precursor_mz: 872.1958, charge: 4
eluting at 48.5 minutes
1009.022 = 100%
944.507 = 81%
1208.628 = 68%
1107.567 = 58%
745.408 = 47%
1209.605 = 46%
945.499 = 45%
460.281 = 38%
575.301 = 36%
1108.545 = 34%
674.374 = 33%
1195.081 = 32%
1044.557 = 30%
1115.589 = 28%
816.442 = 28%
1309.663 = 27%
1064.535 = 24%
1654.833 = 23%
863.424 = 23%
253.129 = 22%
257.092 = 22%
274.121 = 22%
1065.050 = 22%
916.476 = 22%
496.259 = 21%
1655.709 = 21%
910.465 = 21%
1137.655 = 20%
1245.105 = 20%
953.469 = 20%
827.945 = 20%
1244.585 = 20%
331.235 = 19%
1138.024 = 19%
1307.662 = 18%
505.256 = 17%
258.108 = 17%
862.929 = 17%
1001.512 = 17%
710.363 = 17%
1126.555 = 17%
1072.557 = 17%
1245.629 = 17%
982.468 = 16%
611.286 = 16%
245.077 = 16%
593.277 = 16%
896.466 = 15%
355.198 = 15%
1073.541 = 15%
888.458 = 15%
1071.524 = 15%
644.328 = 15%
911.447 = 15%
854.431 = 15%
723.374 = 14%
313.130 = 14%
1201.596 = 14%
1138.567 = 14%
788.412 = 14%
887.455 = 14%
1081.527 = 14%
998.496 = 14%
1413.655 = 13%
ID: WSGPLSLQEVDEQPQHPLHVTYAGAAVDELGK(+14.02)
How sure: 0.40
Alternatives: WSGPLSLQEVDEQPQHPLHVTYAGAAVDE(+14.02)LGK, 0.35; WSGPLSLQEVDEQPQHPLHVTYAGAAVD(+14.02)ELGK, 0.05; none of these, 0.20
Same sequence; the site is what is uncertain.
Species: Homo sapiens; Neutral mass: 3484.754 Da
Identified fragments, taking the likeliest candidate: int DE 245.077, int QE 258.108, b2 274.121, b3-H2O 313.130, y3 331.235, int SGPL 355.198, y4 460.281, y5 575.301, y6 674.374, b7-H2O 723.374, y7 745.408, y8 816.442, y16 2+ 827.945, y17-H2O 2+ 887.455, y17 2+ 896.466, y10 944.507, y26 3+ 953.469, b9 998.496, y19 2+ 1009.022, y20-NH3 2+ 1064.535, b19-NH3 2+ 1081.527, y11 1107.567, y22 2+ 1195.081, y12 1208.628, y13 1307.662

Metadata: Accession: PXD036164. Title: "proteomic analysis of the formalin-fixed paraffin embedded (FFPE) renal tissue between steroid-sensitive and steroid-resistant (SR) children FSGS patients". The sample derives from Homo sapiens. Conditions of this sample: material: kidney biopsy, formalin-fixed paraffin-embedded; clinical group: focal segmental glomerulosclerosis (children). Digested with trypsin. Recorded with HCD fragmentation (instrument: Q Exactive HF).